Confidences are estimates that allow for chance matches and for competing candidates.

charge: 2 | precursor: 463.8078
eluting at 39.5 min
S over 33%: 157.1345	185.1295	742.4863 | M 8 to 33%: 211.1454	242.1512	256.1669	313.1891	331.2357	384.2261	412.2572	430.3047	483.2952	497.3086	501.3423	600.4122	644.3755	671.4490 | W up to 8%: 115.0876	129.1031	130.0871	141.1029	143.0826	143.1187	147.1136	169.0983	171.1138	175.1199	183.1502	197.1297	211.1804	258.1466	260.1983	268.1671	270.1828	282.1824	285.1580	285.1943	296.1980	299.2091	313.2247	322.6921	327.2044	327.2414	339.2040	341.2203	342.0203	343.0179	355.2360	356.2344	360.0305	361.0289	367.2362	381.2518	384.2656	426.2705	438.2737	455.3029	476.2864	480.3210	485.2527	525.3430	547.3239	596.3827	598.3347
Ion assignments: y1+ +K 147.1136, y2+ +L 260.1983, y3+ +A 331.2357, y4+ +V 430.3047, y5+ +A 501.3423, y6+ +V 600.4122, y7+ +A 671.4490, y8+ +A 742.4863, b2+ +AI 185.1295, b3+ +A 256.1669, b4+ +A 327.2044, b5+ +V 426.2705, b6+ +A 497.3086, b7+ +V 596.3827, y1-H2O+ 129.1031, y1-NH3+ 130.0871, y3-H2O+ 313.2247, a2+ 157.1345, a4+ 299.2091, AA-CO internal 115.0876, AA internal 143.0826, AV-CO internal 143.1187, AV internal 171.1138, AAV internal 242.1512, VAV internal 270.1828, AAVA internal 313.1891, AVAV internal 341.2203, IAAV internal 355.2360
Match: AIAAVAVALK 0.99
Explained intensity: 71% | Backbone bonds with an ion: 8 of 9 | Protein: Serine hydroxymethyltransferase, mitochondrial (SHMT2, P34897) | Position in protein: 331-340 | Observed mass: 925.601 Da

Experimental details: Origin (species): Homo sapiens. Fragmented using HCD.